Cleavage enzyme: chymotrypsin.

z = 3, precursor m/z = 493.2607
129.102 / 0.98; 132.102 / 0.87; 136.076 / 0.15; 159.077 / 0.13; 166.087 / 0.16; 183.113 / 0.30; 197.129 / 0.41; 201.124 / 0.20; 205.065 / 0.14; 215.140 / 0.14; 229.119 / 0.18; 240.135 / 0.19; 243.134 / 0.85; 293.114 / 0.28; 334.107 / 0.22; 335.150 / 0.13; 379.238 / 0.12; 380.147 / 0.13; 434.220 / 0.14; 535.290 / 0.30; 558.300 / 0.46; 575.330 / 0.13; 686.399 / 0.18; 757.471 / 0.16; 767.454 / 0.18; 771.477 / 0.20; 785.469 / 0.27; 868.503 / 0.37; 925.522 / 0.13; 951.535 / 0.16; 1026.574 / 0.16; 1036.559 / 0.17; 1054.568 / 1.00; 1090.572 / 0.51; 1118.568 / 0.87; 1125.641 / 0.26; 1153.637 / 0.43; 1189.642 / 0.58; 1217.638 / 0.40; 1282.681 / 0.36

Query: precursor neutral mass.
By the relation M = (m/z − 1.00728) × 3, M is 1476.760 Da.

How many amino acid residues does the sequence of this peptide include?
Number of residues: 13.

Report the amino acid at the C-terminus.
L/I, leucine or isoleucine.

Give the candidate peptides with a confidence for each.
#1 RSKADKVM[Oxidation]GEVEL (99%)

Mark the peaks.
y1 at 132.102; y2-H2O at 243.134; internal M[Oxidation]GE at 334.107; b5 at 558.300; b6 at 686.399; a7 at 757.471; b7-H2O at 767.454; b7 at 785.469; b8-CH4SO at 868.503; b9-CH4SO at 925.522; b10-CH4SO at 1054.568; a10 at 1090.572; b10 at 1118.568; b11-CH4SO at 1153.637; a11 at 1189.642; b11 at 1217.638; b12-CH4SO at 1282.681

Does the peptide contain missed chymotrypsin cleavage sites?
No.

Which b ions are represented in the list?
b5, b6, b7, b10 and b11.

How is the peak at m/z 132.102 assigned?
m/z 132.102 corresponds to y1, i.e. the last residue (L), charge 1+.